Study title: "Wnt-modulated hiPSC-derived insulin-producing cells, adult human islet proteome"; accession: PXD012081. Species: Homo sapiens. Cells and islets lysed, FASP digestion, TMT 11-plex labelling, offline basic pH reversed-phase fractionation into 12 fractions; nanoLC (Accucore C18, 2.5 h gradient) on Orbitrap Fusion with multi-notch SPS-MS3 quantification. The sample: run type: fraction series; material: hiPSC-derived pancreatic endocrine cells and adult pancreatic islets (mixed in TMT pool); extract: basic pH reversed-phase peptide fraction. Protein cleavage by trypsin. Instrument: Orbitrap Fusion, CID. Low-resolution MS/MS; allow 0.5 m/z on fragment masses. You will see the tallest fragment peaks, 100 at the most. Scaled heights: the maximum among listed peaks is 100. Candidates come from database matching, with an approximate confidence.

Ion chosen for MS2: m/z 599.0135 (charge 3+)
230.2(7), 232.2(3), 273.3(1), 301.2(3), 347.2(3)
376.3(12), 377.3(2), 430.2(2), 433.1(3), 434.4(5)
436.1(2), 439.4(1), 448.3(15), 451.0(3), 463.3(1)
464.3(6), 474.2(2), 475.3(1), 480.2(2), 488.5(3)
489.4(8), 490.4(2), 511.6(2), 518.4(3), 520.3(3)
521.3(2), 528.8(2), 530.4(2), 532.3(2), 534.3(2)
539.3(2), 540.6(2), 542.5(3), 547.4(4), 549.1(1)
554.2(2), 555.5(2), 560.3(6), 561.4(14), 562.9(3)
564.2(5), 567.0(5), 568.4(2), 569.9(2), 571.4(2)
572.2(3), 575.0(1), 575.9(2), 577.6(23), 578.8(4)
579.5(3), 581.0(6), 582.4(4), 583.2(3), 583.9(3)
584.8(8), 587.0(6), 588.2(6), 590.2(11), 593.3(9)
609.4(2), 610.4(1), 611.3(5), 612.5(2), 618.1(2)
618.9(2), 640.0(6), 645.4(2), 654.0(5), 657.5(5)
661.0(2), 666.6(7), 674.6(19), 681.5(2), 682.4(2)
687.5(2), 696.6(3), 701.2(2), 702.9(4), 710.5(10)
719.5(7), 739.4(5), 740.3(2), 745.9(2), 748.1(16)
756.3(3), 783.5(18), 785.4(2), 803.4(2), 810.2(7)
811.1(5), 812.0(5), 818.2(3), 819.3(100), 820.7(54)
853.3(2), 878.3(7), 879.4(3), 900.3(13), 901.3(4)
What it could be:
1. [TMT6plex]-AYFQRPENALK[TMT6plex] 99%
Monoisotopic mass: 1794.0194 Da
Intensity explained: 23%
Backbone bonds with an ion: 8 of 10
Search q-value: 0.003
Source protein: Eukaryotic translation initiation factor 3 subunit A (EIF3A, Q14152)
Taxon: Homo sapiens
Specificity: one end was not made by the enzyme
Order not shown by the fragments: Q4-R5, P6-E7
Ion assignments: b_1+ = 301.2 | y_1+ = 376.3 | y_1+ isotope = 377.3 | b_5++ = 448.3 | b_2+ = 464.3 | y_2+ = 489.4 | y_2+ isotope = 490.4 | y_3+ = 560.3 | b_7++ = 561.4 | b_3+ = 611.3 | b_3+ isotope = 612.5 | y_4+ = 674.6 | b_10++ = 710.5 | y_10++ = 748.1 | y_6+ = 900.3 | y_6+ isotope = 901.3